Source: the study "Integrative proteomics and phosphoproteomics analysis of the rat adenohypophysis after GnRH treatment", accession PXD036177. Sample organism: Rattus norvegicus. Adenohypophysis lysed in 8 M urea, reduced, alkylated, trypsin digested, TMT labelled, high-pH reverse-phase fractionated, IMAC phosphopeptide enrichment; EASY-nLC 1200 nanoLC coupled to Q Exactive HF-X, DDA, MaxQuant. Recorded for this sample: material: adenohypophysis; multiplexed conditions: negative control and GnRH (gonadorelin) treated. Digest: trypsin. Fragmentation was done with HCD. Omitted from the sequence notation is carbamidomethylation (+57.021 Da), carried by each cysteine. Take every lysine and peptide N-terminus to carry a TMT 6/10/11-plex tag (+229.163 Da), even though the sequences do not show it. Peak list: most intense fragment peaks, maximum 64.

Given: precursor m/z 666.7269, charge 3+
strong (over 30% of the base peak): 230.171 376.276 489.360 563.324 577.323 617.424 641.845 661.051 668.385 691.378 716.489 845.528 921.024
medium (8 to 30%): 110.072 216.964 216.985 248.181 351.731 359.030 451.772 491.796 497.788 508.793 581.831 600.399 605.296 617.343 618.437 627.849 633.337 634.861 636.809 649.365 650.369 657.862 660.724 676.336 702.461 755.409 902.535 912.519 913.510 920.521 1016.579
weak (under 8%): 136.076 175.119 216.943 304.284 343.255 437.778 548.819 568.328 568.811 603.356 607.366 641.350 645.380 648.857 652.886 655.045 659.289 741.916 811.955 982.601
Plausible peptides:
* KDAENHEVQLK (prob. 99%)
Mods: only the fixed ones
Monoisotopic mass: 1997.1514 Da
Error: +3.7 ppm
Backbone bonds with an ion: 8 of 10
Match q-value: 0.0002
From protein: Nuclear migration protein nudC (Nudc, Q63525)
Location: 123-133
Protein's organism: Rattus norvegicus
Identified fragments:
mz,ion
110.072,imm(H)
230.171,whole tag
351.731,b2++
376.276,y1+
451.772,b4++
489.360,y2+
491.796,y6++
508.793,b5++
548.819,y7++
568.811,b6-NH3++
577.323,b6++
617.424,y3+
633.337,b7-NH3++
641.845,b7++
648.857,y9++
660.724,parent-H2O+++
661.051,parent-NH3+++
691.378,b8++
702.461,b2+
716.489,y4+
755.409,b9++
811.955,b10++
845.528,y5+
902.535,b4+
1016.579,b5+